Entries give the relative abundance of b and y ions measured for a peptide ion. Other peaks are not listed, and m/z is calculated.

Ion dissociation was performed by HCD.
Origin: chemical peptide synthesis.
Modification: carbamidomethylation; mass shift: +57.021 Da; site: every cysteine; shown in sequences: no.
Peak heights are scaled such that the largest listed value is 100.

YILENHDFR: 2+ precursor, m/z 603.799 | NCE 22
- 175.119(5%) (y1)
- 277.155(45%) (b2)
- 322.187(100%) (y2)
- 390.239(10%) (b3)
- 409.183(3%) (y6(2+))
- 437.214(7%) (y3)
- 465.725(98%) (y7(2+))
- 519.281(7%) (b4)
- 522.267(18%) (y8(2+))
- 574.273(8%) (y4)
- 633.324(3%) (b5)
- 688.316(25%) (y5)
- 770.383(4%) (b6)
- 817.359(34%) (y6)
- 885.410(78%) (b7)
- 930.443(83%) (y7)
- 1032.479(3%) (b8)
- 1043.527(2%) (y8)

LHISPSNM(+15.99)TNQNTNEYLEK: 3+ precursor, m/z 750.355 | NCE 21
- 147.113(40%) (y1)
- 251.150(60%) (b2)
- 276.155(53%) (y2)
- 364.234(47%) (b3)
- 389.239(47%) (y3)
- 448.722(80%) (y7(2+))
- 451.266(60%) (b4)
- 499.242(40%) (b9(2+))
- 505.743(7%) (y8(2+))
- 552.303(40%) (y4)
- 556.264(33%) (b10(2+))
- 569.772(27%) (y9(2+))
- 620.293(93%) (b11(2+))
- 626.794(33%) (y10(2+))
- 635.351(13%) (b6)
- 677.318(73%) (y11(2+))
- 681.345(20%) (y5)
- 727.838(40%) (b13(2+))
- 749.394(47%) (b7)
- 795.388(47%) (y6)
- 849.381(33%) (b15(2+))
- 896.436(100%) (y7)
- 899.899(40%) (y15(2+))
- 930.913(20%) (b16(2+))
- 943.415(13%) (y16(2+))
- 987.455(20%) (b17(2+))
- 997.477(27%) (b9)
- 999.957(20%) (y17(2+))
- 1010.479(93%) (y8)
- 1051.976(13%) (b18(2+))
- 1111.520(20%) (b10)
- 1138.537(47%) (y9)
- 1239.579(7%) (b11)
- 1252.580(33%) (y10)
- 1353.628(13%) (y11)

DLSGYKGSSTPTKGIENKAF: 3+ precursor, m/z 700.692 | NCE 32
- 166.086(78%) (y1)
- 183.113(11%) (y3(2+))
- 229.118(100%) (b2)
- 237.123(65%) (y2)
- 240.134(15%) (y4(2+))
- 316.150(15%) (b3)
- 365.218(26%) (y3)
- 373.172(28%) (b4)
- 453.756(22%) (y8(2+))
- 479.261(20%) (y4)
- 536.235(15%) (b5)
- 552.806(35%) (y10(2+))
- 608.304(28%) (y5)
- 690.344(20%) (b14(2+))
- 718.873(28%) (y14(2+))
- 721.388(17%) (y6)
- 778.409(70%) (y7)
- 782.920(35%) (y15(2+))
- 808.384(24%) (b8)
- 811.407(22%) (b16(2+))
- 895.416(22%) (b9)
- 932.476(33%) (b18(2+))
- 936.479(39%) (y18(2+))
- 996.463(41%) (b10)
- 1007.552(15%) (y9)
- 1104.605(20%) (y10)
- 1194.564(20%) (b12)

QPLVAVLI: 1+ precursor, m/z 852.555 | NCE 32
- 226.119(33%) (b2)
- 245.186(20%) (y2)
- 339.203(100%) (b3)
- 438.271(33%) (b4)
- 509.308(83%) (b5)
- 608.377(60%) (b6)
- 721.461(30%) (b7)

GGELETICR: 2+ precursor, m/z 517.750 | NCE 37
- 115.050(33%) (b2)
- 175.119(79%) (y1)
- 244.093(52%) (b3)
- 335.150(22%) (y2)
- 357.177(8%) (b4)
- 448.234(17%) (y3)
- 549.281(79%) (y4)
- 678.324(100%) (y5)
- 791.408(46%) (y6)

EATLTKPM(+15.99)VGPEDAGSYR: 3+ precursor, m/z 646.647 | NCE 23
- 201.087(13%) (b2)
- 302.135(8%) (b3)
- 447.701(42%) (y8(2+))
- 476.212(22%) (y9(2+))
- 482.236(13%) (y4)
- 522.773(2%) (b10(2+))
- 525.746(5%) (y10(2+))
- 553.273(11%) (y5)
- 571.300(12%) (b11(2+))
- 647.790(17%) (y12(2+))
- 668.300(15%) (y6)
- 711.838(32%) (y13(2+))
- 762.362(100%) (y14(2+))
- 797.342(5%) (y7)
- 818.904(36%) (y15(2+))
- 869.427(51%) (y16(2+))
- 894.395(42%) (y8)
- 904.946(3%) (y17(2+))
- 951.417(13%) (y9)
- 1044.539(2%) (b10)

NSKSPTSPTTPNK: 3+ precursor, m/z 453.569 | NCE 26
- 147.113(4%) (y1)
- 202.082(5%) (b2)
- 257.635(4%) (b5(2+))
- 261.156(3%) (y2)
- 308.158(4%) (b6(2+))
- 329.182(100%) (y6(2+))
- 330.177(6%) (b3)
- 351.674(2%) (b7(2+))
- 358.208(35%) (y3)
- 372.698(11%) (y7(2+))
- 417.209(10%) (b4)
- 459.256(19%) (y4)
- 514.262(2%) (b5)
- 515.264(2%) (y10(2+))
- 560.304(28%) (y5)
- 579.312(7%) (y11(2+))
- 615.310(12%) (b6)
- 622.828(5%) (y12(2+))
- 657.357(79%) (y6)
- 702.342(17%) (b7)
- 744.389(21%) (y7)
- 845.436(1%) (y8)
- 942.489(3%) (y9)
- 1029.521(2%) (y10)

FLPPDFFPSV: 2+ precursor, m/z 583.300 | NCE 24
- 118.086(21%) (y1)
- 205.118(11%) (y2)
- 261.160(35%) (b2)
- 302.171(100%) (y3)
- 449.239(25%) (y4)
- 717.361(29%) (b6)
- 864.429(79%) (b7)
- 905.440(85%) (y8)
- 1048.514(7%) (b9)

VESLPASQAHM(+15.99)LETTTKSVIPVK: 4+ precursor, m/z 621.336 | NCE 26
- 147.113(2%) (y1)
- 229.118(25%) (b2)
- 316.150(10%) (b3)
- 343.234(4%) (y3)
- 429.234(2%) (b4)
- 537.332(2%) (y10(2+))
- 629.340(3%) (y17(3+))
- 642.419(2%) (y6)
- 653.019(2%) (y18(3+))
- 685.370(100%) (y19(3+))
- 723.065(6%) (y20(3+))
- 746.388(2%) (b21(3+))
- 752.075(31%) (y21(3+))
- 795.089(5%) (y22(3+))
- 800.442(2%) (y14(2+))
- 835.961(2%) (y15(2+))
- 899.990(1%) (y16(2+))
- 943.506(3%) (y17(2+))
- 979.025(2%) (y18(2+))
- 1027.551(12%) (y19(2+))

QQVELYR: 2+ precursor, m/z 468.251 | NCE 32
- 175.119(43%) (y1)
- 257.124(7%) (b2)
- 338.182(44%) (y2)
- 340.192(2%) (y5(2+))
- 356.193(1%) (b3)
- 451.266(55%) (y3)
- 580.309(100%) (y4)
- 679.377(90%) (y5)
- 761.383(1%) (b6)
- 807.436(8%) (y6)

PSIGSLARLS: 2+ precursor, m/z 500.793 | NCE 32
- 106.050(10%) (y1)
- 355.198(7%) (b4)
- 391.730(3%) (b8(2+))
- 448.272(7%) (b9(2+))
- 646.388(20%) (y6)
- 703.410(7%) (y7)
- 782.452(10%) (b8)
- 903.526(100%) (y9)